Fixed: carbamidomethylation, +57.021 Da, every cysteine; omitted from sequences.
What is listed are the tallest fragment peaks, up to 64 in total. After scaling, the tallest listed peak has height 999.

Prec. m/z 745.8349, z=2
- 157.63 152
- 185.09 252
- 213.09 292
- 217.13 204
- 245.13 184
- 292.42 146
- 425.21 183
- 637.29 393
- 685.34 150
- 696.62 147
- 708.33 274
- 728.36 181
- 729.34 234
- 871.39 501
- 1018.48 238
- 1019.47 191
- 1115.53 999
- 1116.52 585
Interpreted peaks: 185.09 = a2, 213.09 = b2, 217.13 = PF-CO internal, 245.13 = PF internal, 425.21 = y3, 637.29 = y5, 708.33 = y6, 871.39 = y7, 1018.48 = y8, 1115.53 = y9
Match: DPYPFYAPDSYR (confidence 0.99)
Modified residues: none
Error: +2.6 ppm
Backbone bonds with an ion: 7 of 11
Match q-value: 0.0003
Measured neutral mass: 1489.655 Da
Stretches of unproven order: D1-P2, P8-D9, S10-R12

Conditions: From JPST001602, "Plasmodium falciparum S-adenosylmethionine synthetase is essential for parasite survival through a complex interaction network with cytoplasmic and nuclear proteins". Conditions of this sample: organism: Plasmodium falciparum; strain: NF54; extract: streptavidin pull-down of biotinylated proteins; method: nanoLC-MS/MS Orbitrap Exploris 480 DDA positive mode. The proteins had been digested by trypsin. Peptides were fragmented with HCD.